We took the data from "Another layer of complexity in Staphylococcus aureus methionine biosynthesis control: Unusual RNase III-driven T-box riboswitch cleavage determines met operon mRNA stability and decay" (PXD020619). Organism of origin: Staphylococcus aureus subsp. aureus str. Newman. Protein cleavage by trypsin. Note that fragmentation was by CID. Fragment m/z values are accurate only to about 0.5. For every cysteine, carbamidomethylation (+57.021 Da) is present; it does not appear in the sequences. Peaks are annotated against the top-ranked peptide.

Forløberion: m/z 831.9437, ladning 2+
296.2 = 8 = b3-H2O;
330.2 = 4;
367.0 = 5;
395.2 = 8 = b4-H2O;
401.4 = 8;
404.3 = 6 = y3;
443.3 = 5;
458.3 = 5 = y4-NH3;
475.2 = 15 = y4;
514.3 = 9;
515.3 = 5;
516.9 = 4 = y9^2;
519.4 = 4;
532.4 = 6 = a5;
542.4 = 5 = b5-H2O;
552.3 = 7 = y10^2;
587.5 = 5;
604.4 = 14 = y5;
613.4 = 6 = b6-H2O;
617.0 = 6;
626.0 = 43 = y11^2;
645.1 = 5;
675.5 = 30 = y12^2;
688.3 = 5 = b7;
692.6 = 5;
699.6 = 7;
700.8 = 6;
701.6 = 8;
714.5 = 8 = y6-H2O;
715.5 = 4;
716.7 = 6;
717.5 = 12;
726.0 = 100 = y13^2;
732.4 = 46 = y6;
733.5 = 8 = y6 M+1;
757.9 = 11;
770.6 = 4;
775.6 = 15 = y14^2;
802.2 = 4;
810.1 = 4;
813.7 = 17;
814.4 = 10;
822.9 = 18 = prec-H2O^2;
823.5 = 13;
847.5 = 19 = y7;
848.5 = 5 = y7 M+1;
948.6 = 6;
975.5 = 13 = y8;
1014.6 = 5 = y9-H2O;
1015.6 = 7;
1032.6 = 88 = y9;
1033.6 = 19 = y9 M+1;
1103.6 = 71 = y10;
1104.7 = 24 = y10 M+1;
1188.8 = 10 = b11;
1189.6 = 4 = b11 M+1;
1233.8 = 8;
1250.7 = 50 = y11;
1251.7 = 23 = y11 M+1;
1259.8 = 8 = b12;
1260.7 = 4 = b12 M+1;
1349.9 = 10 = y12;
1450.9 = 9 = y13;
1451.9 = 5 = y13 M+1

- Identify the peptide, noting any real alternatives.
  LVTVFAGQDKEATQR
Confidence in the match: 0.99
Alternative assignments: none

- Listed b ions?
  b7, b11 and b12.